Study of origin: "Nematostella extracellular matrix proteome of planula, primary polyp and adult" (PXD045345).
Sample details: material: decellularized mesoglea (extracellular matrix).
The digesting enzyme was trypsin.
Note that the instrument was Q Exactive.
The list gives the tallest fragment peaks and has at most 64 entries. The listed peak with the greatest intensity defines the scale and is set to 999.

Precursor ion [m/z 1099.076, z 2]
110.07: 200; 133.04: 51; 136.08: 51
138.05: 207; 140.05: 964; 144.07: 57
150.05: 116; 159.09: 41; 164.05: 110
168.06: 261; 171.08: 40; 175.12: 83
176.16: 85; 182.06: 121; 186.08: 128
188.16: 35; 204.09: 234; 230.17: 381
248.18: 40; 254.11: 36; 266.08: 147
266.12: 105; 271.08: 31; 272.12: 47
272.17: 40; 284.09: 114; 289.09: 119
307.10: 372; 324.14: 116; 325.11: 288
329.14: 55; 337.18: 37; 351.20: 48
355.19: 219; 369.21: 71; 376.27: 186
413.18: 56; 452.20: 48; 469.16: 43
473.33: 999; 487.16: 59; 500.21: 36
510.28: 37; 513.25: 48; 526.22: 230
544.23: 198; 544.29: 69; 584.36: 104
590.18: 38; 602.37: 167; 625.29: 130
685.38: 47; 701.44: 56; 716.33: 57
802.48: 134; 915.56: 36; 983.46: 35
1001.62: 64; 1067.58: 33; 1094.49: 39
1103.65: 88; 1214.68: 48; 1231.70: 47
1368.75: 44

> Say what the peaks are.
376.27 → y1+ +K[+229.1629]
473.33 → y2+ +P
602.37 → y3+ +E
701.44 → y4+ +V
802.48 → y5+ +T
915.56 → y6+ +I
1103.65 → y8+ +TS
1231.70 → y9+ +Q
272.12 → b3+ +[+42.0106]-ATG
329.14 → b4+ +G
544.23 → b6+ +NT
1094.49 → b10+
584.36 → y3-H2O+
1214.68 → y9-NH3+
254.11 → b3-H2O+
526.22 → b6-H2O+
625.29 → b7-H2O+
452.20 → WHQ internal
110.07 → imm H
159.09 → imm W
230.17 → whole tag

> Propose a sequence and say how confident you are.
[+42.0106]-ATGGNTVWHQTSITVEPK[+229.1629], probability 0.99

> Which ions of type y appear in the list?
y1, y2, y3, y4, y5, y6, y8 and y9.

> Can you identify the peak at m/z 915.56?
m/z: 915.56 | Ion: y6+ | Description: the last 6 residues (ITVEPK), charge 1+

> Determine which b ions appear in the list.
b3, b4, b6 and b10.

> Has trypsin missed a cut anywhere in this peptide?
Missed sites: 0.